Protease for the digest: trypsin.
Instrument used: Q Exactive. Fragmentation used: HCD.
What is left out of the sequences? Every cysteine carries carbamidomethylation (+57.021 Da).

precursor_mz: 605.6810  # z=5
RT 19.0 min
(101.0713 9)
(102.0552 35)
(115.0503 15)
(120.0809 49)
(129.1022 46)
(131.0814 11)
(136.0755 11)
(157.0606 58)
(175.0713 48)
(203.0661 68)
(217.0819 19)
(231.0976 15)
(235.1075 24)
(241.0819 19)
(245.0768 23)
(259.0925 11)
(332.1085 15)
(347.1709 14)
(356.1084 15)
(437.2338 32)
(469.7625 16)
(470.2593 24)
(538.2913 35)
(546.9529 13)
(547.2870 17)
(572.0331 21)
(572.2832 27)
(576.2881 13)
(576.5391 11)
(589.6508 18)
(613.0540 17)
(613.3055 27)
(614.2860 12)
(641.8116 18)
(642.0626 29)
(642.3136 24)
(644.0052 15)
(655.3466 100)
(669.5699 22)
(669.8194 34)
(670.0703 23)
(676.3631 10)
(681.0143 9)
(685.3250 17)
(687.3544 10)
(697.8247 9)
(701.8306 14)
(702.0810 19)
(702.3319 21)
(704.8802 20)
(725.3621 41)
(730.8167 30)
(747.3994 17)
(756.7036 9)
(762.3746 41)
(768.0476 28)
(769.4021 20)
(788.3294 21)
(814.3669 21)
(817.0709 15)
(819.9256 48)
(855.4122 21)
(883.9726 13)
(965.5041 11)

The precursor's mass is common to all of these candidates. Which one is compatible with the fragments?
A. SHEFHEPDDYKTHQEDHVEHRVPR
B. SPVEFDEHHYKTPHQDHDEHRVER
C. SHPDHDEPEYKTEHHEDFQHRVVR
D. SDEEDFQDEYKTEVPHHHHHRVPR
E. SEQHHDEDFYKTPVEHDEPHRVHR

D, peptide SDEEDFQDEYKTEVPHHHHHRVPR.

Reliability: 99%
Fragment annotation: imm Q at 101.0713, imm E at 102.0552, imm F at 120.0809, imm Y at 136.0755, a2+ at 175.0713, b2+ at 203.0661, internal DE-CO at 217.0819, internal TE at 231.0976, internal EE-H2O at 241.0819, internal DE at 245.0768, internal EE at 259.0925, b3+ at 332.1085, y10+++ at 437.2338, y7++ at 469.7625, y11+++ at 470.2593, y8++ at 538.2913, y13+++ at 546.9529, y13+++ isotope at 547.2870, y14+++ at 589.6508, y15+++ at 644.0052, y10++ at 655.3466, y11++ at 704.8802, y17+++ at 725.3621, y18+++ at 768.0476, y12++ at 769.4021, y19+++ at 817.0709, y13++ at 819.9256, y20+++ at 855.4122, y14++ at 883.9726, y15++ at 965.5041
Further peaks fit a co-eluting peptide: RQAEEAEEQANTNLSK [z=3] - b5+ at 614.2860, y6+ at 676.3631, b6+ at 685.3250, y7+ at 747.3994, b7+ at 814.3669